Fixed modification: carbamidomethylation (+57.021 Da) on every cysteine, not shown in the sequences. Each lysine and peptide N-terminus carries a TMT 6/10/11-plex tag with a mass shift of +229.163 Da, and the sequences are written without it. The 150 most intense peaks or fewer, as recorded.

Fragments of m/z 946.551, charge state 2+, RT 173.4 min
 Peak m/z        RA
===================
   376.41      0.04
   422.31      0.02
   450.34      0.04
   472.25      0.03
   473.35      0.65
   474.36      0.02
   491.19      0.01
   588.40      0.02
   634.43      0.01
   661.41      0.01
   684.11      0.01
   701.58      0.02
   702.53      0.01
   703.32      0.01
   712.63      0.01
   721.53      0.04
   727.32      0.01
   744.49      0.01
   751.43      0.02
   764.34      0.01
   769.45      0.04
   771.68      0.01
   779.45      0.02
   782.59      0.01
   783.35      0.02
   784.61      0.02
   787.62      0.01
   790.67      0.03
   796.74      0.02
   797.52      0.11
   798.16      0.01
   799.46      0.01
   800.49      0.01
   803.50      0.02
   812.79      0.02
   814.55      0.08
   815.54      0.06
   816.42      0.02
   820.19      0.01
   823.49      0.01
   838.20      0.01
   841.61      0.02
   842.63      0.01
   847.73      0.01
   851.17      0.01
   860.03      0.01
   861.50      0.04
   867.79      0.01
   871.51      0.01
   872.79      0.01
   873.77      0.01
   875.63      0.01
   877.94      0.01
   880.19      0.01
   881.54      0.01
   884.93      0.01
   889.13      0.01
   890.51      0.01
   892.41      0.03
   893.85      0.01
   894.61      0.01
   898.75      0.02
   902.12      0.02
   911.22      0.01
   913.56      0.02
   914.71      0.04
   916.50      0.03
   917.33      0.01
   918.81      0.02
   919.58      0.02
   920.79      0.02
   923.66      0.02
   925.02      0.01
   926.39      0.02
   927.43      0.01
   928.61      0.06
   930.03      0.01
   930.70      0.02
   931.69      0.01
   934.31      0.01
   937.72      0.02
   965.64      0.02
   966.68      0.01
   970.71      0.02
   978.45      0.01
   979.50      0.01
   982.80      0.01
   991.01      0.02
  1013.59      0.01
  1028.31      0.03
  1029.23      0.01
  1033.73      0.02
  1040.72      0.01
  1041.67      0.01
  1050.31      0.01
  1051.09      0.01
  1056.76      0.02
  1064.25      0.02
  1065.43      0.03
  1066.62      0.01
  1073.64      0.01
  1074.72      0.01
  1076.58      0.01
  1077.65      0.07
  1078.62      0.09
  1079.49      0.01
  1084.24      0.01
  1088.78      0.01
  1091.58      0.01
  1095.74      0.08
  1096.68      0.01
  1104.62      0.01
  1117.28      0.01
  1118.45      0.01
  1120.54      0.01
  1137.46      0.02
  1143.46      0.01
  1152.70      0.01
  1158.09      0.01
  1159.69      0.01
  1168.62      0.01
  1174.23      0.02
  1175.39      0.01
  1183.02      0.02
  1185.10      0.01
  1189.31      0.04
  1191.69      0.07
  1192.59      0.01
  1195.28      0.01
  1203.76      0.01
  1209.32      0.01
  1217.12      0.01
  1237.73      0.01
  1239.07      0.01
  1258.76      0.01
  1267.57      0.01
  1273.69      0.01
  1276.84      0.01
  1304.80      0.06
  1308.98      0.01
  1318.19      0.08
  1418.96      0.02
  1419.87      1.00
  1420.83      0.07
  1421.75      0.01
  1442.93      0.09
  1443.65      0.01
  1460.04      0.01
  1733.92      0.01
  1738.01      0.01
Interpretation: GYPSYPALIIDPK
Posterior probability: 99%
PTMs: only the fixed ones; Formula: C85[13C]8H144N16[15N]2O23; Calculated mass: 1891.0861 Da; Share of listed intensity explained: 57%; Cleavages seen: 7 of 12; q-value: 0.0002; Neutral mass: 1891.087 Da; Residues the ladder does not order: G1-Y2, P3-Y5, P6-L8
Peaks accounted for: b11 (1419.87) | y2 (473.35) | b5 or y5-NH3 (797.52) | y11 (1442.93) | b8 (1078.62) | y8 (1095.74) | y5 (814.55) | b11 M+1 (1420.83) | b9 (1191.69) | y8-H2O (1077.65) | b10 (1304.80) | b2 (450.34) | a5 (769.45) | y1 (376.41) | a2 (422.31) | prec-H2O²⁺ (937.72) | y2 M+1 (474.36) | y4 (701.58) | y8 M+1 (1096.68) | b8 M+1 (1079.49) | b9 M+1 (1192.59)

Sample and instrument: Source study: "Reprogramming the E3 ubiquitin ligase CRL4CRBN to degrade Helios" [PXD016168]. Sample origin: Homo sapiens. Recorded for this sample: run type: fraction series; strain: Jurkat; material: cells; health: T-cell acute lymphoblastic leukemia cell line; time: 4 hours; tmt channels: vehicle (DMSO) x3, ALV1 1 µM, ALV2 1 µM; fraction: 16. Digestion of the proteins employed trypsin. The instrument was Orbitrap Fusion Lumos, and the fragmentation method was CID. Fragment tolerance: 0.5 m/z.